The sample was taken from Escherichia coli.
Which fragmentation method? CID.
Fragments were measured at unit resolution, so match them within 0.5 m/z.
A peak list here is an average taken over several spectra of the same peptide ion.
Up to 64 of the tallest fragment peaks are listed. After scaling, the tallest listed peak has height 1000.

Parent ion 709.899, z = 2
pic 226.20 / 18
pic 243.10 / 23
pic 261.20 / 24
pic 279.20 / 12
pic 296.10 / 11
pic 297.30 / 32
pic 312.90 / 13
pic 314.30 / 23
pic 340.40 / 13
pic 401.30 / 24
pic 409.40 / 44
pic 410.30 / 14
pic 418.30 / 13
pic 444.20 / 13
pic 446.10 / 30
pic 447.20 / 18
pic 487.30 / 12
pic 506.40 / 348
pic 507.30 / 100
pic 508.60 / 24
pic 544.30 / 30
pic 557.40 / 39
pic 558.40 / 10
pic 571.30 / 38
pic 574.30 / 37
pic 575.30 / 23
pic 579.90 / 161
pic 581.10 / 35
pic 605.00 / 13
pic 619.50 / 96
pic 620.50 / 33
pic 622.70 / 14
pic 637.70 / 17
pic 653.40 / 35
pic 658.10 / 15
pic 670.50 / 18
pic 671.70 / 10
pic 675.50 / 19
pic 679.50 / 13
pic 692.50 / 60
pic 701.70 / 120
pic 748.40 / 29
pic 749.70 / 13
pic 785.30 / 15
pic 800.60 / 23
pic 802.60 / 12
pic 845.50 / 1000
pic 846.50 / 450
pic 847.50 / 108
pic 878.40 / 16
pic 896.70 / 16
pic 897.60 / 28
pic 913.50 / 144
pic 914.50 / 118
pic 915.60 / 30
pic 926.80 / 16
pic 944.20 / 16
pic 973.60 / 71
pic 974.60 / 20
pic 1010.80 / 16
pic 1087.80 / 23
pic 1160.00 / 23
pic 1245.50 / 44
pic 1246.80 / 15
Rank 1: FLANKPELPPHR
Match confidence: confident, 99%
Mods: none; Formula: C66H103N19O16; Share of listed intensity explained: 72%; Bonds covered: 8 of 11; Taxon: Escherichia coli
Fragment annotation:
y7 845.50
y7 M+1 846.50
y4 506.40
y10++ 579.90
b8 913.50
y4 M+1 507.30
y5 619.50
y8 973.60
y3 409.40
b5-NH3 557.40
b5 574.30
b6-H2O 653.40
y5 M+1 620.50
b4 446.10
y9++ 544.30
y6 748.40
b2 261.20
b7 800.60
b3-H2O 314.30
b2-H2O 243.10
y9 1087.80
y8 M+1 974.60
y3 M+1 410.30
b5-NH3 M+1 558.40